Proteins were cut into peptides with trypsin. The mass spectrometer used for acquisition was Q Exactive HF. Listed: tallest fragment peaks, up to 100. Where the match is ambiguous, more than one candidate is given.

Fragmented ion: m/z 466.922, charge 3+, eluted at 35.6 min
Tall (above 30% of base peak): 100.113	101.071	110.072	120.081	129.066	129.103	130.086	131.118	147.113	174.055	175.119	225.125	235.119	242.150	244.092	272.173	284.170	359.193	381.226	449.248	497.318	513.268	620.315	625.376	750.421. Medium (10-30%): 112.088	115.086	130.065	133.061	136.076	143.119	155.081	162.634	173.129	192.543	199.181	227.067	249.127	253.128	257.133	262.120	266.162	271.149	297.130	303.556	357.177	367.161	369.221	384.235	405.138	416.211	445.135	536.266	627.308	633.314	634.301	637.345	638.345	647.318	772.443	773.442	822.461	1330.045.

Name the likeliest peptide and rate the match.
1. NRIIQFNPGPDK (99%)

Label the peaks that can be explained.
- 101.07: Imm-Q
- 112.09: Imm-R-NH3
- 120.08: Imm-F
- 129.10: y1-H2O
- 130.09: y1-NH3
- 147.11: y1
- 257.13: y5++
- 271.15: b2
- 359.19: y3
- 367.16: int PGPD
- 384.24: b3
- 416.21: y4
- 497.32: b4
- 513.27: y5
- 625.38: b5
- 627.31: y6
- 772.44: b6
- 773.44: b6 iso1

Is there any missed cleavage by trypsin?
1, namely after R2.

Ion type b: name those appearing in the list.
b2, b3, b4, b5 and b6.